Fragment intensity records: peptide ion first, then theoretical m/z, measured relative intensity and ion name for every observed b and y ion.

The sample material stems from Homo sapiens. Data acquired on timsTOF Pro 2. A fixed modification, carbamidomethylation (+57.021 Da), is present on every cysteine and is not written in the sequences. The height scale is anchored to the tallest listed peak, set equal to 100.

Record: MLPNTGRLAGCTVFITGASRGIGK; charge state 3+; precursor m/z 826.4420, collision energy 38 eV
373.2194	93	y8(2+)
423.7432	100	y9(2+)
480.2853	7	y10(2+)
530.3409	53	y5
553.8195	62	y11(2+)
636.8130	99	b12(2+)
686.3472	57	b13(2+)
688.4100	96	y7
745.4315	51	y8
759.8814	99	b14(2+)
770.3978	26	b7
846.4792	66	y9
866.9473	64	b16(2+)
883.4818	41	b8
954.5189	48	b9
959.5632	49	y10
961.0255	65	y19(2+)
974.4926	29	b19(2+)
1011.5404	49	b10
1011.5493	7	y20(2+)
1106.6317	45	y11
1117.0972	87	y22(2+)
1137.5959	81	b22(2+)
1205.7001	32	y12
1371.6871	50	b13
1631.8396	38	b15

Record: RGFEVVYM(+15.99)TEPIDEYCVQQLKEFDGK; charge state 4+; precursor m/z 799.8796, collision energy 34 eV
204.1343	22	y2
344.6925	12	b6(2+)
426.2242	46	b7(2+)
466.2296	18	y4
490.2408	26	b4
499.7419	48	b8(2+)
550.2657	18	b9(2+)
589.3093	50	b5
595.2722	11	y5
596.3220	33	y10(2+)
614.7870	9	b10(2+)
676.3373	26	y11(2+)
688.3777	97	b6
723.3672	24	y6
757.8690	13	y12(2+)
777.3689	19	b13(2+)
822.3903	21	y13(2+)
836.4512	26	y7
851.4410	44	b7
879.9038	36	y14(2+)
936.4459	17	y15(2+)
964.5098	14	y8
984.9722	100	y16(2+)
998.4764	22	b8
1049.4935	18	y17(2+)
1092.5684	12	y9
1099.5240	17	b9
1100.0173	26	y18(2+)
1173.5350	23	y19(2+)
1191.6368	5	y10
1228.5667	23	b10
1255.0668	18	y20(2+)
1514.7308	6	y12

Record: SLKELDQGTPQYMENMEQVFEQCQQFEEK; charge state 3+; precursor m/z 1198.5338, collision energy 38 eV
276.1554	80	y2
405.1980	64	y3
458.2609	46	b4
552.2664	45	y4
571.3450	34	b5
808.3835	23	y6
972.4996	69	b9
997.9453	55	b17(2+)
1061.9746	47	b18(2+)
1096.4728	100	y8
1111.5088	42	b19(2+)
1185.0431	51	b20(2+)
1197.6110	37	b11
1198.9952	62	y18(2+)
1225.5154	35	y9
1311.5509	53	y20(2+)
1313.5936	26	b22(2+)
1372.5837	47	y10
1390.5854	49	y22(2+)
1393.6090	39	b23(2+)
1454.6147	36	y23(2+)
1471.6522	7	y11

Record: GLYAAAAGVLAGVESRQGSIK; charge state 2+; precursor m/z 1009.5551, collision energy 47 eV
334.1761	99	b3
404.2504	83	y4
476.2504	60	b5
547.2875	69	b6
675.3461	73	b8
774.4145	10	b9
775.4421	85	y7
887.4985	94	b10
904.4847	97	y8
958.5356	100	b11
1060.5746	26	y10
1131.6117	49	y11
1244.6957	42	y12
1400.7856	12	y14

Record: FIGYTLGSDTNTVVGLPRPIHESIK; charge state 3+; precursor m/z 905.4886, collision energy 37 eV
261.1598	30	b2
347.2289	33	y3
582.2922	30	b5
695.3763	76	b6
752.3978	42	b7
823.4672	40	y7
982.0340	50	y18(2+)
1010.5447	100	y19(2+)
1067.0868	53	y20(2+)
1117.6106	59	y21(2+)
1227.6530	41	y23(2+)
1228.1344	68	b23(2+)

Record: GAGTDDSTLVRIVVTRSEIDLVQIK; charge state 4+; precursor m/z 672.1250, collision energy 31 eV
287.1350	74	b4
537.2647	100	b11(2+)
600.4079	95	y5
643.3409	73	b13(2+)
700.9090	61	y12(2+)
828.5189	72	y7
1044.5935	32	y9
1279.2134	7	y23(2+)

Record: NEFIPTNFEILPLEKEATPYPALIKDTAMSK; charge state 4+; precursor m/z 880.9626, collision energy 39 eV
244.0928	91	b2
391.1612	75	b3
504.2453	51	b4
587.8287	79	y11(2+)
702.3457	88	b6
717.8867	49	y13(2+)
768.4105	93	y14(2+)
803.9291	42	y15(2+)
932.4979	42	y17(2+)
1006.5601	57	y9
1053.5612	99	y19(2+)
1102.0875	49	y20(2+)
1174.6500	69	y11
1279.6930	100	y23(2+)

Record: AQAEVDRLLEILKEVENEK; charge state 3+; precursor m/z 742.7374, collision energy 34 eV
390.1983	31	y3
442.2352	45	b8(2+)
498.7773	29	b9(2+)
519.2409	47	y4
619.8406	62	b11(2+)
672.3745	51	y11(2+)
747.3519	69	y6
770.3792	18	b7
804.9514	62	b14(2+)
806.9670	87	y13(2+)
875.4469	47	y7
883.4632	65	b8
919.0069	44	b16(2+)
978.5360	77	y16(2+)
988.5309	19	y8
1014.0546	100	y17(2+)
1101.6150	38	y9
1125.5898	36	b10

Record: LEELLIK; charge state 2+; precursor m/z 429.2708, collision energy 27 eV
372.1765	74	b3
373.2809	52	y3
485.2606	100	b4
486.3650	67	y4
598.3447	54	b5
615.4076	75	y5
744.4502	95	y6

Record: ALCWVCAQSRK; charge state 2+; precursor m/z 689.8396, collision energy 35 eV
345.1591	100	b3
390.2459	49	y3
518.3045	40	y4
531.2384	59	b4
589.3416	60	y5
630.3068	21	b5
749.3723	56	y6
790.3375	51	b6
848.4407	49	y7
1034.5200	63	y8
1194.5507	48	y9

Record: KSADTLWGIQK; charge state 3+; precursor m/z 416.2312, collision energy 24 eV
275.1714	61	y2
402.1983	50	b4
445.2769	100	y4
503.2460	63	b5
616.3301	40	b6
631.3562	78	y5
744.4403	42	y6
859.4308	55	b8

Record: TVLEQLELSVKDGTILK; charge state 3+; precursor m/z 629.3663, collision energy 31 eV
373.2809	23	y3
531.3501	26	y5
537.3319	46	y10(2+)
571.3086	38	b5
601.8531	40	y11(2+)
658.3952	56	y12(2+)
774.4720	49	y7
786.9458	100	y14(2+)
843.4879	73	y15(2+)
873.5404	45	y8
893.0220	31	y16(2+)
960.5724	65	y9
1202.6991	14	y11
1315.7832	18	y12

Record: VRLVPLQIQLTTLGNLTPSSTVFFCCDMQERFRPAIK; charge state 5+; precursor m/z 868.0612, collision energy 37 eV
339.7367	82	b6(2+)
403.7660	69	b7(2+)
460.3080	52	b8(2+)
468.3293	52	b4
524.3373	64	b9(2+)
580.8793	58	b10(2+)
631.4032	90	b11(2+)
678.4661	33	b6
681.9270	70	b12(2+)
738.4691	64	b13(2+)
766.9798	65	b14(2+)
806.5247	51	b7
824.0012	59	b15(2+)
855.8973	100	y13(2+)
880.5433	79	b16(2+)
919.6088	27	b8
929.4315	30	y14(2+)
1002.9657	60	y15(2+)
1047.6674	26	b9
1052.4999	38	y16(2+)
1103.0237	42	y17(2+)
1146.5398	46	y18(2+)
1160.7513	6	b10
1190.0558	52	y19(2+)
1238.5822	56	y20(2+)
1289.1060	42	y21(2+)
1588.7699	45	y27(2+)

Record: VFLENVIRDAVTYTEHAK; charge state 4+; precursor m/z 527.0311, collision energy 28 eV
218.1499	8	y2
247.1441	17	b2
293.1532	21	y5(2+)
355.2088	23	y3
360.2282	5	b3
374.6848	13	y6(2+)
425.2087	19	y7(2+)
474.7429	13	y8(2+)
484.2514	17	y4
489.2708	4	b4
543.8007	18	b9(2+)
579.3193	14	b10(2+)
585.2991	78	y5
603.3137	6	b5
628.8535	9	b11(2+)
645.8255	13	y11(2+)
679.3774	5	b12(2+)
702.3675	22	y12(2+)
702.3821	9	b6
748.3624	46	y6
751.9017	37	y13(2+)
808.9232	84	y14(2+)
811.4329	7	b14(2+)
815.4662	3	b7
849.4101	74	y7
873.4445	100	y15(2+)
875.9542	4	b15(2+)
929.9865	28	y16(2+)
948.4785	5	y8
1019.5156	2	y9
1086.5942	7	b9
1134.5426	4	y10
1157.6313	12	b10
1256.6997	3	b11
1290.6437	4	y11
1357.7474	3	b12